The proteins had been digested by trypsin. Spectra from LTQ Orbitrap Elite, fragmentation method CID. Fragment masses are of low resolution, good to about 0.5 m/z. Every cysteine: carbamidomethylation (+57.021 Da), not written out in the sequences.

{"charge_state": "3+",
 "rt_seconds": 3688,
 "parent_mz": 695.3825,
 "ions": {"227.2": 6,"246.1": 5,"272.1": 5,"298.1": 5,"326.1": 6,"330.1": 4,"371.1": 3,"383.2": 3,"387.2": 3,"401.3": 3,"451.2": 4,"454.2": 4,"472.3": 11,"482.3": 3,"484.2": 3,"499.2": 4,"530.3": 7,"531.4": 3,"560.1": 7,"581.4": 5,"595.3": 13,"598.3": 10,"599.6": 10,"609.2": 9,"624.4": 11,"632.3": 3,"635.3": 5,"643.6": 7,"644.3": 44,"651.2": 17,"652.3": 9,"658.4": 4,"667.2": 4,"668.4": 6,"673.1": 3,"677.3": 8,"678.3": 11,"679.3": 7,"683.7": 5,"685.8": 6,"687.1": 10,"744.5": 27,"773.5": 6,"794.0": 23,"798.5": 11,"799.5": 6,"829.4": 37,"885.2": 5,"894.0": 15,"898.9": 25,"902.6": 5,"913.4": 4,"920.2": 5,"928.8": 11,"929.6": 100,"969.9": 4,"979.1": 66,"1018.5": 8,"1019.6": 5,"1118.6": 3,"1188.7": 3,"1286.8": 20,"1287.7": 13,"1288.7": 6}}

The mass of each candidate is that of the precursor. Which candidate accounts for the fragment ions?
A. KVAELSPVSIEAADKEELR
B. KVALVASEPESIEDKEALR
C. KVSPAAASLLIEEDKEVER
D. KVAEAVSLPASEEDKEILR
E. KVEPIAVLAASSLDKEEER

KVAEAVSLPASEEDKEILR, option D.

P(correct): 99%
Annotated peaks: 829.4 (y15²⁺), 898.9 (b17²⁺), 1286.8 (y11), 1287.7 (y11 iso1), 595.3 (y10²⁺), 928.8 (y17²⁺), 798.5 (b8), 598.3 (b6), 530.3 (y4), 560.1 (y9²⁺), 799.5 (b8 iso1), 668.4 (b7-NH3), 773.5 (y6), 581.4 (b6-NH3), 902.6 (y7), 658.4 (y5), 499.2 (b5), 1118.6 (y9), 531.4 (y4 iso1), 401.3 (y3), 482.3 (b5-NH3), 387.2 (y6²⁺)